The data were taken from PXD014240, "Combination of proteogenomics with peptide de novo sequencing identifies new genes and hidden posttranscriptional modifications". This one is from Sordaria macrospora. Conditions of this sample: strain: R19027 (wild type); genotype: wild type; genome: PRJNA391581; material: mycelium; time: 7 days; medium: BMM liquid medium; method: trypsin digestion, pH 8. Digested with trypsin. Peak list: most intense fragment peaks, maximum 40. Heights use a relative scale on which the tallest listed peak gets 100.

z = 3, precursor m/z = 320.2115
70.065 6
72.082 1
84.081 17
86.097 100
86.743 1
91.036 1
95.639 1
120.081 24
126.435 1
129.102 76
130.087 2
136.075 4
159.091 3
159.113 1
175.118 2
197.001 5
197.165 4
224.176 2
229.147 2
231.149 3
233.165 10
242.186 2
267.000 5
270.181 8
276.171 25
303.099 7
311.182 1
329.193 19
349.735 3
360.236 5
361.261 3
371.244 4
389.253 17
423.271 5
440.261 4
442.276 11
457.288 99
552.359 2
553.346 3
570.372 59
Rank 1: LFKLPGRK
Certainty: 0.99
Calculated monoisotopic mass: 957.6124 Da
Precursor mass error: +0.3 ppm
Bond coverage: 5 of 7
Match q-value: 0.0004
Taxon: Sordaria macrospora
Stretches of unproven order: G6-K8
Assigned peaks: 70.07 -> Imm-P, 84.08 -> Imm-K-NH3, 86.10 -> Imm-L/I, 120.08 -> Imm-F, 129.10 -> y1-H2O+, 130.09 -> y1-NH3+, 229.15 -> y4++, 233.17 -> a2+, 242.19 -> KL internal, 276.17 -> FK internal, 311.18 -> PGR internal, 349.74 -> y6++, 360.24 -> y3+, 361.26 -> a3+, 371.24 -> b3-H2O+, 389.25 -> b3+, 423.27 -> y7++, 440.26 -> y4-NH3+, 457.29 -> y4+, 553.35 -> y5-NH3+, 570.37 -> y5+